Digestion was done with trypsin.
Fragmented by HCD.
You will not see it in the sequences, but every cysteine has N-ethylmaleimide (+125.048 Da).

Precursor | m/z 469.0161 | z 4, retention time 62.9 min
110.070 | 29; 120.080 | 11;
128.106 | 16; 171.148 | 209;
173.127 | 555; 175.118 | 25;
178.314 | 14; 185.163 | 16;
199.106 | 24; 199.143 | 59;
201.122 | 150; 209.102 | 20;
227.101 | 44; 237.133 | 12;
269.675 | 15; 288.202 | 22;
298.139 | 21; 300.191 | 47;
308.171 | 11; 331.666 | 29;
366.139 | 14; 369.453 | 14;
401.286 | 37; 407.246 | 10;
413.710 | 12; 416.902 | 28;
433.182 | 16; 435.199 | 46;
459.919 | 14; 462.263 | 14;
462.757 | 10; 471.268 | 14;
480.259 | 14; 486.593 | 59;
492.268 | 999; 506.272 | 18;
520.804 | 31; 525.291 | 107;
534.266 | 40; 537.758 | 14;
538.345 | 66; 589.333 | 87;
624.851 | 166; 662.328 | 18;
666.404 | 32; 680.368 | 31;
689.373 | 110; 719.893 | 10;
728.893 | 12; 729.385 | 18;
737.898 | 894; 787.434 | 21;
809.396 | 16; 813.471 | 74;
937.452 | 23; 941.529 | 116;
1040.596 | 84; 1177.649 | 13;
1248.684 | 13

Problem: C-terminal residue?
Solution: R, that is, arginine.

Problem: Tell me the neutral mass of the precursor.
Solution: Multiplying (m/z − 1.00728) by 4 gives a neutral mass of 1872.035 Da.

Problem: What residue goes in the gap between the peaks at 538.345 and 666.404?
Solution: The observed gap, 128.059, agrees with the residue mass of glutamine (Q), 128.059.

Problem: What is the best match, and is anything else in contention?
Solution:
1. SLVVPEAHVQFQHILR - 99%

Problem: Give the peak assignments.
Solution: H immonium 110.070, F immonium 120.080, internal VV-CO 171.148, a2 173.127, y1 175.118, internal PE-CO 199.106, internal VV 199.143, b2 201.122, internal AH 209.102, internal PE 227.101, internal HV 237.133, y4^2+ 269.675, y2 288.202, internal PEA 298.139, b3 300.191, internal AHV 308.171, y3 401.286, y10^3+ 416.902, internal PEAH 435.199, y11^3+ 459.919, y7-NH3^2+ 462.757, y7^2+ 471.268, y12^3+ 492.268, y8^2+ 520.804, y13^3+ 525.291, internal PEAHV 534.266, y4 538.345, y9^2+ 589.333, y10^2+ 624.851, internal PEAHVQ 662.328, y5 666.404, y11-H2O^2+ 680.368, y11^2+ 689.373, y12-H2O^2+ 728.893, y12-NH3^2+ 729.385, y12^2+ 737.898, y13^2+ 787.434, y6 813.471, y7 941.529, y8 1040.596, y9 1177.649, y10 1248.684

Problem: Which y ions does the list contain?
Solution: y1, y2, y3, y4, y5, y6, y7, y8, y9, y10, y11, y12 and y13.

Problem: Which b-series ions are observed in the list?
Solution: b2 and b3.